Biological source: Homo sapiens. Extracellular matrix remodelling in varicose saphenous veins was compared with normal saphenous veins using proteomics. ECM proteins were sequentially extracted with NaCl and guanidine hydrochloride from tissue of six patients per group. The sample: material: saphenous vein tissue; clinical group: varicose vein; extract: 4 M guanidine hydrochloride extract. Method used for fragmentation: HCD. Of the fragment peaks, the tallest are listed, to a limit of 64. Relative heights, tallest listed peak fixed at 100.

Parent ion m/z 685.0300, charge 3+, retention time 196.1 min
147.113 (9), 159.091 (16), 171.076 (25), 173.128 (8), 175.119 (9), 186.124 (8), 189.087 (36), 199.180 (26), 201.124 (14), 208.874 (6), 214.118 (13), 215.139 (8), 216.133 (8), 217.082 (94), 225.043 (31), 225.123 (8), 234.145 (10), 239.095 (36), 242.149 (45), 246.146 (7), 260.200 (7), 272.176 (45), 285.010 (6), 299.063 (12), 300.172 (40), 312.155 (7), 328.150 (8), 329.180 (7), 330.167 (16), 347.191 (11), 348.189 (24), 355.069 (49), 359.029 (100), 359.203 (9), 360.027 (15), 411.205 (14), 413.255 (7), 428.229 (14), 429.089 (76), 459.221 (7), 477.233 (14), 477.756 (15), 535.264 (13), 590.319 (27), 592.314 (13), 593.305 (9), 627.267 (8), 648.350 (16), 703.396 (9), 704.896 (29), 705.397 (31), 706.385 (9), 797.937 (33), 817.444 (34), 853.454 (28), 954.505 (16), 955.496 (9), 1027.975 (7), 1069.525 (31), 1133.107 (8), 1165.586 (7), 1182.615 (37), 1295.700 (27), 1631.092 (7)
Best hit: TDLQWLILDHNLLENSK picked at isotope +1
Probability correct: 90%
Next best: none found
Mods: none | Intensity explained: 56% | Source protein: Lumican (LUM, P51884) | Location: 90-106 | Taxon: Homo sapiens | Observed mass: 2052.068 Da (M+1 peak) | Residues whose order the peaks leave open: T1-D2
Annotated peaks: 147.113 is y1+, 234.145 is y2+, 348.189 is y3+, 477.233 is y4+, 590.319 is y5+, 703.396 is y6+, 817.444 is y7+, 954.505 is y8+, 477.756 is y8++, 1069.525 is y9+, 535.264 is y9++, 1182.615 is y10+, 1295.700 is y11+, 648.350 is y11++, 704.896 is y12++, 797.937 is y13++, 217.082 is b2+, 330.167 is b3+, 216.133 is y2-H2O+, 459.221 is y4-H2O+, 1165.586 is y10-NH3+, 312.155 is b3-H2O+, 853.454 is b7-NH3+, 189.087 is a2+, 242.149 is int(LQ), 272.176 is int(WL-CO), 300.172 is int(WL), 413.255 is int(WLI), 428.229 is int(LQW), 159.091 is Imm-W, 705.397 is y12++ 13C